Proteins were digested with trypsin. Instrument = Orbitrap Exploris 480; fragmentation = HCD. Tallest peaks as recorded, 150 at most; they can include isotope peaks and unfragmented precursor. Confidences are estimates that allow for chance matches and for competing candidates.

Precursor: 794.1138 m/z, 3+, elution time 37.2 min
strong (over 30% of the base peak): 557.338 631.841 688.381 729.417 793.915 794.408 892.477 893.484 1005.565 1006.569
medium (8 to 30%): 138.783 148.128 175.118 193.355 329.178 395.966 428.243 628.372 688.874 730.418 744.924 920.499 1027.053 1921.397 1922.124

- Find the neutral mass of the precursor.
  Computed: 2379.320 Da. Method: (m/z − 1.00728) × 3.

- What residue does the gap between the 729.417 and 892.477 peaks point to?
  The residue matching the gap of 163.060 is tyrosine (Y), residue mass 163.063.

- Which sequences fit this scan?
  LSQVIDKHQVNILYTAPTAIR
Assignment confidence: firm, 99%
Other contenders: none

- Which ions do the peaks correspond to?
  * 175.12 = y(1)
* 329.18 = b(3)
* 428.24 = b(4)
* 557.34 = y(5)
* 628.37 = y(6)
* 631.84 = b(11)^2
* 688.38 = b(12)^2
* 729.42 = y(7)
* 730.42 = y(7)+i
* 744.92 = b(13)^2
* 892.48 = y(8)
* 893.48 = y(8)+i
* 920.50 = y(16)^2
* 1005.57 = y(9)
* 1006.57 = y(9)+i

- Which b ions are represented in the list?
  b3, b4, b11, b12 and b13.

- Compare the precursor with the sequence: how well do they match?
  Theory gives m/z 794.1164; the error is then -3.3 ppm.

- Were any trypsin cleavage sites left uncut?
  No cut occurred after K7, so the count is 1.